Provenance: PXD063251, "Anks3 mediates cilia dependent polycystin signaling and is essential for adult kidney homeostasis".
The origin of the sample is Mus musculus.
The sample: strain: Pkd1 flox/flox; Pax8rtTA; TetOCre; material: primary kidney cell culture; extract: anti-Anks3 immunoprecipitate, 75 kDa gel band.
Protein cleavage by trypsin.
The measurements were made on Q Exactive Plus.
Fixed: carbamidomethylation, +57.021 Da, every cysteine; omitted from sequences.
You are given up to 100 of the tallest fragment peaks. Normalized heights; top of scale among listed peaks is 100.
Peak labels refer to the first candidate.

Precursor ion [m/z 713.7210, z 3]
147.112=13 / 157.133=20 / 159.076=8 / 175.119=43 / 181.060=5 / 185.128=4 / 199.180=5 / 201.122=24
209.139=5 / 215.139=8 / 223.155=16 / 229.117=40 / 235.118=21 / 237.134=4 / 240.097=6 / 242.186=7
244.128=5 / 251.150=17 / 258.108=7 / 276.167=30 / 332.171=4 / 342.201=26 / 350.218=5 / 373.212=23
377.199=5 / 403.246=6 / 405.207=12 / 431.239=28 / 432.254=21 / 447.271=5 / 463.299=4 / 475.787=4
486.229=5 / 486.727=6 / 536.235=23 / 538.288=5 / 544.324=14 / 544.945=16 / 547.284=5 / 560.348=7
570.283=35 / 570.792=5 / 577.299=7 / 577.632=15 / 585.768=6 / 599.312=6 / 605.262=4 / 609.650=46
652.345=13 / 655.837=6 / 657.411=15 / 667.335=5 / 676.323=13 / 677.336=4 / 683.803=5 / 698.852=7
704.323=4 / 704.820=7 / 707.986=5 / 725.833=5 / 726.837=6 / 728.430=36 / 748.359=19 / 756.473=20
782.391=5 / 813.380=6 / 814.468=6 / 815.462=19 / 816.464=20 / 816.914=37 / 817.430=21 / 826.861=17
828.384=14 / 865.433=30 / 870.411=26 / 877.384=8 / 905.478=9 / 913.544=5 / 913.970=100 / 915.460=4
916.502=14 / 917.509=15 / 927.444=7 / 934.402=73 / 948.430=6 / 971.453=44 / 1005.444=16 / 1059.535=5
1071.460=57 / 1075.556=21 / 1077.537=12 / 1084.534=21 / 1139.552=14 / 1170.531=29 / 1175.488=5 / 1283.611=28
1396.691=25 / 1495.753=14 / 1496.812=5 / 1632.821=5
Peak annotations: {"y1 +R": 175.119, "y3 +MA": 377.199, "y7": 877.384, "y8 +G": 934.402, "y9 +H": 1071.460, "y9++": 536.235, "y10 +V": 1170.531, "y10++": 585.768, "y11 +L": 1283.611, "y12 +I": 1396.691, "y12++": 698.852, "y13 +V": 1495.753, "y14 +H": 1632.821, "y14++": 816.914, "y15++ +P": 865.433, "y16++ +P": 913.970, "y16+++": 609.650, "y17+++ +K": 652.345, "b2 +AL": 185.128, "a2": 157.133, "int. PPH": 332.171, "int. HVI": 350.218, "int. PPHV": 431.239, "int. PHVI": 447.271, "int. HVIL": 463.299, "int. PPHVI": 544.324, "int. PPHVIL": 657.411}
ID: ALKPPHVILVHGEQNEMAR
Probability: 99%
Modifications: none
Precursor mass error: -0.3 ppm
Share of listed intensity explained: 42%
Cleavages seen: 13 of 18
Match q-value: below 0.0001
Protein match: Cleavage and polyadenylation specificity factor subunit 3 (Cpsf3, Q9QXK7)
Position in protein: 408-426